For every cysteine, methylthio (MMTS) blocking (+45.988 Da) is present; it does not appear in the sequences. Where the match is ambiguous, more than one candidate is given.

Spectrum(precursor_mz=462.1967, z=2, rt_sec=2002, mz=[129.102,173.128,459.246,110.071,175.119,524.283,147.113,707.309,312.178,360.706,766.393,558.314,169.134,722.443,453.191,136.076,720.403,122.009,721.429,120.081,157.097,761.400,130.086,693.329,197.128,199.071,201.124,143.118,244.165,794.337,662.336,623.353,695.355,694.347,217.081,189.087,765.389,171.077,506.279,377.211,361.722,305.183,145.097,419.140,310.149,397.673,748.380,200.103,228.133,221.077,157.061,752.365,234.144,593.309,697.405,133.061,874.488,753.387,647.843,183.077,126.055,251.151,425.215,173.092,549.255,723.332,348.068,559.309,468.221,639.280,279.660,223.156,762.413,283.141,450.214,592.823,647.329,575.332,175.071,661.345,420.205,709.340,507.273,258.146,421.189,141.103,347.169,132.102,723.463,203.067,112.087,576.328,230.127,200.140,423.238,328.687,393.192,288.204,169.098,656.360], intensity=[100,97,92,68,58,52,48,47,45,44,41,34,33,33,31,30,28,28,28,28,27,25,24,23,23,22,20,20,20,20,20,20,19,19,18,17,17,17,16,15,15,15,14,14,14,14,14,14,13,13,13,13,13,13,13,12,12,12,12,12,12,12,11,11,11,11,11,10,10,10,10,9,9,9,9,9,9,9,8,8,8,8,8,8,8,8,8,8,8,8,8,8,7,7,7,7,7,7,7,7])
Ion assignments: 110.071: imm. H; 112.087: imm. R-NH3; 120.081: imm. F; 175.119: y1; 189.087: a2; 199.071: b2-H2O; 217.081: b2; 279.660: y4++; 312.178: y2; 348.068: b3-H2O; 397.673: y6++; 453.191: precursor-H2O++; 459.246: y3; 558.314: y4; 707.309: y5; 794.337: y6
Peptide call: ESCVFHR [99%]
PTMs: only the fixed ones | Share of listed intensity explained: 26% | Backbone bonds with an ion: 6 of 6 | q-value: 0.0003 | Precursor neutral mass: 922.379 Da

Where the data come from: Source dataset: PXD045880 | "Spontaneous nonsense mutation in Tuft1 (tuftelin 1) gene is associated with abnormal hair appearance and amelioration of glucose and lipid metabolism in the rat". Species sampled: Rattus norvegicus. Conditions of this sample: strain: BXH6 recombinant inbred; material: liver; genotype: Tuft1 nonsense mutant. The proteins had been digested by trypsin. Run on Orbitrap Exploris 480, fragmented with HCD.